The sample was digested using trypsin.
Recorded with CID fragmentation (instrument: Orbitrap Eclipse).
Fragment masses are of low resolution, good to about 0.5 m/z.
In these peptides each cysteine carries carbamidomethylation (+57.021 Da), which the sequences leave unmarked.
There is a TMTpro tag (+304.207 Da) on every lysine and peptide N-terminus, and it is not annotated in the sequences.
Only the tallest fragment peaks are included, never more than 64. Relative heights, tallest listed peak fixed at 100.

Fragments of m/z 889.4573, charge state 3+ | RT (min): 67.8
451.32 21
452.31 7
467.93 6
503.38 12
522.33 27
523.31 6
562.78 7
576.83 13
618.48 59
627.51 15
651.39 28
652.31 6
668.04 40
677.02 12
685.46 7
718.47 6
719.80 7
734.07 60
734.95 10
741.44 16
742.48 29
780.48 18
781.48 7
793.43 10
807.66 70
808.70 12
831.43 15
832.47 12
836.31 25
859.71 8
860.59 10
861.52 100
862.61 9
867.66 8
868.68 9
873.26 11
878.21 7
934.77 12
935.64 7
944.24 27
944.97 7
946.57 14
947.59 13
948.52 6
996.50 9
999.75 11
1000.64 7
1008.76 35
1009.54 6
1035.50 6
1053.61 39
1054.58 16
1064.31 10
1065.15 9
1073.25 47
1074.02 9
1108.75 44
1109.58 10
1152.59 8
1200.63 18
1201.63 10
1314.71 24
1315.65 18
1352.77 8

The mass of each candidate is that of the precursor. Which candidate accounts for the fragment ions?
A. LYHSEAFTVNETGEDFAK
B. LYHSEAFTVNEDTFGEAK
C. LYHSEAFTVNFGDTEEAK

C = LYHSEAFTVNFGDTEEAK. Matched b and y ion counts: 18 for A, 19 for B and 25 for C.

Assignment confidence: 99%
Interpreted peaks: y1 +K = 451.32; y2 +A = 522.33; y3 +E = 651.39; y4 +E = 780.48; y6 +DT = 996.50; y7 +G = 1053.61; y8 +F = 1200.63; y9 +N = 1314.71; y12 2+ +FTV = 831.43; b3 +LYH = 718.47; b5 2+ +SE = 467.93; b6 2+ +A = 503.38; b7 +F = 1152.59; b7 2+ = 576.83; b8 2+ +T = 627.51; b9 +V = 1352.77; b9 2+ = 677.02; b10 2+ +N = 734.07; b11 2+ +F = 807.66; b12 2+ +G = 836.31; b14 2+ +DT = 944.24; b15 2+ +E = 1008.76; b16 2+ +E = 1073.25; b17 2+ +A = 1108.75; y7-H2O = 1035.50; b9-H2O 2+ = 668.04; b15-H2O 2+ = 999.75; y1 iso1 = 452.31; y2 iso1 = 523.31; y3 iso1 = 652.31; y4 iso1 = 781.48; y7 iso1 = 1054.58; y8 iso1 = 1201.63; y9 iso1 = 1315.65